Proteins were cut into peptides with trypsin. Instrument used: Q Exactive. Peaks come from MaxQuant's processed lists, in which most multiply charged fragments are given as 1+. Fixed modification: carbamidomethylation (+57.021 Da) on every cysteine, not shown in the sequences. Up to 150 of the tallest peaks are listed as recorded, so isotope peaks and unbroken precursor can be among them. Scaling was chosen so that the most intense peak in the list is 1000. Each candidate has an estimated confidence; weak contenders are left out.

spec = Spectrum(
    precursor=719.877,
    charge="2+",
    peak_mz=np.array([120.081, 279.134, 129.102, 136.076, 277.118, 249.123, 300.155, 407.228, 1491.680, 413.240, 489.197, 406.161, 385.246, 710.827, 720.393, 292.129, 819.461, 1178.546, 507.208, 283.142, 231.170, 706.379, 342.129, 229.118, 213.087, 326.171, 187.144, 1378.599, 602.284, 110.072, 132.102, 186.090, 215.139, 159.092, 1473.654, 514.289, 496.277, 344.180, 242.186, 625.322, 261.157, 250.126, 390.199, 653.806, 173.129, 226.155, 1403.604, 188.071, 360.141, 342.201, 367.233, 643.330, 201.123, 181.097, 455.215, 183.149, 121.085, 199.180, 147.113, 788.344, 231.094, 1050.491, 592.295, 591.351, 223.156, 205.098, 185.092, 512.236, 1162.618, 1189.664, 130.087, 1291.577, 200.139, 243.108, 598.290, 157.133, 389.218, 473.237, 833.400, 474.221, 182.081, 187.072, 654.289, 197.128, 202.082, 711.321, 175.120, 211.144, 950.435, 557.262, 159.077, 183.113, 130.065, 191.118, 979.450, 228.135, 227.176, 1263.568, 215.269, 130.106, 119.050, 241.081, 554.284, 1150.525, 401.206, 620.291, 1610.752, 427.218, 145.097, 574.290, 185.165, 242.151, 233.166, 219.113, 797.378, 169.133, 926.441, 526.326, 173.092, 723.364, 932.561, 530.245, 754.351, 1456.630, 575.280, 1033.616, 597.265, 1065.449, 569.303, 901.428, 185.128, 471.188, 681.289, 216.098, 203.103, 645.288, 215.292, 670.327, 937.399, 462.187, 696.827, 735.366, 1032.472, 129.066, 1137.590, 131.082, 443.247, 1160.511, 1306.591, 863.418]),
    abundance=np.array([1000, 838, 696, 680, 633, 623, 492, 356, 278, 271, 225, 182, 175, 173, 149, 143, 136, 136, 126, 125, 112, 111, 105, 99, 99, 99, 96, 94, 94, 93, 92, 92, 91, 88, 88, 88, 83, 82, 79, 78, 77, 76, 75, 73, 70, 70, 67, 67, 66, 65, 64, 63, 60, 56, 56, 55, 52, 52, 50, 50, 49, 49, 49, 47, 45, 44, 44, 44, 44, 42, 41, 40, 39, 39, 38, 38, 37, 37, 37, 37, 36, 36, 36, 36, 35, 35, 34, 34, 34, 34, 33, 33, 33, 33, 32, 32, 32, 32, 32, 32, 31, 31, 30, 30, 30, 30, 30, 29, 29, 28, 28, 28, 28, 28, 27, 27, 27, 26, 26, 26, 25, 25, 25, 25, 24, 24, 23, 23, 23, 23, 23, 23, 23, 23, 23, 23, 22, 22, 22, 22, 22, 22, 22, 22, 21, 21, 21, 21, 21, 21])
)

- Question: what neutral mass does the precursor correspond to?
  1437.739 Da, obtained as 2 × (m/z − 1.00728).

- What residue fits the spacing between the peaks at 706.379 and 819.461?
  The two peaks differ by 113.082; this matches leucine or isoleucine (L/I), residue mass 113.084.

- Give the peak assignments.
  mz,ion
182.08,y1 +Y
279.13,y2 +P
407.23,y3 +K
591.35,y5 +AI
706.38,y6 +D
819.46,y7 +I
277.12,b2 +FE
406.16,b3 +E
507.21,b4 +T
620.29,b5 +I
389.22,y3-H2O
390.20,y3-NH3
489.20,b4-H2O
602.28,b5-H2O
901.43,b8-H2O
249.12,a2
592.30,a5
157.13,int AI-CO
159.08,int DA-CO
185.13,int AI
187.07,int DA
187.14,int TI-CO
197.13,int TI-H2O
199.18,int II-CO
201.12,int ID-CO
215.14,int TI
226.16,int KP
227.18,int II
229.12,int ID
242.19,int IK
300.16,int IDA
326.17,int ETI-H2O
342.13,int EET-H2O
342.20,int IID
344.18,int ETI
360.14,int EET
413.24,int IIDA
443.25,int TIID
120.08,Imm-F
136.08,Imm-Y
121.09,Imm-F M+1
250.13,a2 M+1

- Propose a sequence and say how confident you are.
  FEETIIDAIKPY, probability 99%

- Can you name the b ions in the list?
  b2, b3, b4 and b5.

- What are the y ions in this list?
  y1, y2, y3, y5, y6 and y7.

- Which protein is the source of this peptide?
  RNA helicase Mov10l1 (Mov10l1, Q99MV5), residues 835 to 846.